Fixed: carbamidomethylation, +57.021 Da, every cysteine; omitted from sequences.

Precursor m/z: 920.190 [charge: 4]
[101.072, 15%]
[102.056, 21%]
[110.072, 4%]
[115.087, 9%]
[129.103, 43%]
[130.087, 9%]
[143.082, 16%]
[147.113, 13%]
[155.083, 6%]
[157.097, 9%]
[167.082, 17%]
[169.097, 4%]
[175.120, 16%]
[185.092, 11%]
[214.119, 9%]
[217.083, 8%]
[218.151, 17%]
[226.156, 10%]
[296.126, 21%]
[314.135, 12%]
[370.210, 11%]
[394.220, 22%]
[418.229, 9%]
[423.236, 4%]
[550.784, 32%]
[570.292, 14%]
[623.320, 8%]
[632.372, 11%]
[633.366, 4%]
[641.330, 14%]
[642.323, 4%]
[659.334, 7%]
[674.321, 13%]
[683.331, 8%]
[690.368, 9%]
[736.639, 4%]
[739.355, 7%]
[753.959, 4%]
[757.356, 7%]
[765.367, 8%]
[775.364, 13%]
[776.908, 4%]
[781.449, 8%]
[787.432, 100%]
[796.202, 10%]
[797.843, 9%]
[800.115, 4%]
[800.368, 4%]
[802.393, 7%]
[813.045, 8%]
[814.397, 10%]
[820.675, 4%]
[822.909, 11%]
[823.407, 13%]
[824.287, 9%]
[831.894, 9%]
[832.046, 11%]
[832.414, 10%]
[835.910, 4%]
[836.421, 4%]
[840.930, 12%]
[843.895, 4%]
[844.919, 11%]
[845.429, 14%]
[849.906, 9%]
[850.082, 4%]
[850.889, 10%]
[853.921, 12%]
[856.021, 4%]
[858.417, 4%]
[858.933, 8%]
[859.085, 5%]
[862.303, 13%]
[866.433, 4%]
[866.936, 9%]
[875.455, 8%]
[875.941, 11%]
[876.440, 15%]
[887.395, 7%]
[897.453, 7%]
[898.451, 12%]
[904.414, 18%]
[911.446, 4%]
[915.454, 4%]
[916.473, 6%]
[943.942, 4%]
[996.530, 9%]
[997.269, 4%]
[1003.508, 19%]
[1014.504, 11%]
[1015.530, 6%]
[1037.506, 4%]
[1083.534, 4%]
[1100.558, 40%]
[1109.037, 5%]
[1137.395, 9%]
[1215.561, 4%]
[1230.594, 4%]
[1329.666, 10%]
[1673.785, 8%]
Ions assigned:
y_1	147.113
y_2	218.151
y_4	418.229
y_8	787.432
y_8^2+	394.220
y_9	916.473
y_10	1003.508
y_11	1100.558
y_11^2+	550.784
b_2	143.082
b_3	214.119
b_9	814.397
b_10	915.454
b_13	1230.594
b_14	1329.666
b_22^2+	1109.037
y_1-18	129.103
y_1-17	130.087
y_23-18^2+	1215.561
b_10-18	897.453
b_12-18	1083.534
a_2	115.087
internal-EPS-18	296.126
internal-EPS	314.135
internal-PGSK	370.210
internal-PGSKAE	570.292
internal-PKETSM	674.321
Imm-Q	101.072
Imm-E	102.056
Peptide matches:
- AAASQGAEKTVSEVSEQ[+0.9840]PKETSMTEPSEPGSKAEAK (low)
- AAASQGAEKTVSEVSEQPKETSMTEPSEPGSKAEAK isolated at M+1 (very low)
The extra dalton could be deamidation or an isotope peak.
Protein match: G patch domain-containing protein 8 (GPATCH8, Q9UKJ3) | Protein's organism: Homo sapiens | Neutral mass: 3676.731 Da

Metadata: Sample: Homo sapiens. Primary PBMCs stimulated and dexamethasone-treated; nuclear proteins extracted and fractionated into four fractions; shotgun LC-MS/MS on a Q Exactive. Conditions of this sample: material: peripheral blood mononuclear cells; treatment: inflammatory stimulation plus dexamethasone; extract: nuclear proteins; method: Q Exactive LC-MS/MS. Enzyme used for proteolysis: trypsin. Ions fragmented via HCD.